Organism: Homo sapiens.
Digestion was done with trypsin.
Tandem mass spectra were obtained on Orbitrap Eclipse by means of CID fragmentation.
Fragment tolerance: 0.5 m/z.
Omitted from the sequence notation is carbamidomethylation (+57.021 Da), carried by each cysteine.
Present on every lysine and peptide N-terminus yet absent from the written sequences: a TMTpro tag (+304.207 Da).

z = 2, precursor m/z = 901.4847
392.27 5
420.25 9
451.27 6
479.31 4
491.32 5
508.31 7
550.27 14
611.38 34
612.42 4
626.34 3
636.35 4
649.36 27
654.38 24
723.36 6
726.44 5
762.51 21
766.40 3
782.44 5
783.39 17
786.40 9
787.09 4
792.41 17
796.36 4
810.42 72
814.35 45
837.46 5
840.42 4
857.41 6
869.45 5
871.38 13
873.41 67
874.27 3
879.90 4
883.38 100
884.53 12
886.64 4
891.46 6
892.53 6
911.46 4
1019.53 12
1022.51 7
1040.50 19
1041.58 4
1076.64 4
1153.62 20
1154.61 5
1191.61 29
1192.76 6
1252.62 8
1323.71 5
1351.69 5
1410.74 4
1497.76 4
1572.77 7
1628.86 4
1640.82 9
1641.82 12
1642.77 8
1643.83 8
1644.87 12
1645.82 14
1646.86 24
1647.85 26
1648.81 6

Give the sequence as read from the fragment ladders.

At charge 2+, a precursor m/z of 901.4847 gives a neutral mass of 1800.955 Da.

y ladder, read from the C-terminal end, beginning with water plus a proton (19.018):
y2 611.38: +592.36 = tentatively C(+57.02) + K(+304.21), order unknown
y3 726.44: +115.06 = D
y4 783.39: +56.95 = G
y5 911.46: +128.07 = Q
y6 1040.50: +129.04 = E
y7 1153.62: +113.12 = L/I
y8 1252.62: +99.00 = V
y9 1323.71: +71.09 = A
y10 1410.74: +87.03 = S
Difference between MH+ and the last y ion: 391.22 = S with the terminal +304.21

The b-ion series, read from the N-terminus, with a start of 1.007 (one proton):
b1 392.27: +391.26 = S with the terminal +304.21
b2 479.31: +87.04 = S
b3 550.27: +70.96 = A
b4 649.36: +99.09 = V
b5 762.51: +113.15 = L/I
b6 891.46: +128.95 = E
b7 1019.53: +128.07 = Q
b8 1076.64: +57.11 = G
b9 1191.61: +114.97 = D
b10 1351.69: +160.08 = C(+57.02)
Delta mass, final b ion to full peptide (MH+ minus water): 432.26 = K(+304.21)

It matches SSAVIEQGDCK, which is 1800.954 Da by calculation. The steps do not tell L from I, so the letters chosen there are not shown by the ladders.

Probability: 99%
Assigned peaks:
ion	m/z
b(1)	392.27
b(2)	479.31
b(3)	550.27
y(2)	611.38
y(2) isotope	612.42
b(4)	649.36
y(3)	726.44
b(5)	762.51
y(4)-NH3	766.40
y(4)	783.39
b(6)-H2O	873.41
b(6)-H2O isotope	874.27
b(6)	891.46
y(5)	911.46
b(7)	1019.53
y(6)-H2O	1022.51
y(6)	1040.50
y(6) isotope	1041.58
b(8)	1076.64
y(7)	1153.62
y(7) isotope	1154.61
b(9)	1191.61
b(9) isotope	1192.76
y(8)	1252.62
y(9)	1323.71
b(10)	1351.69
y(10)	1410.74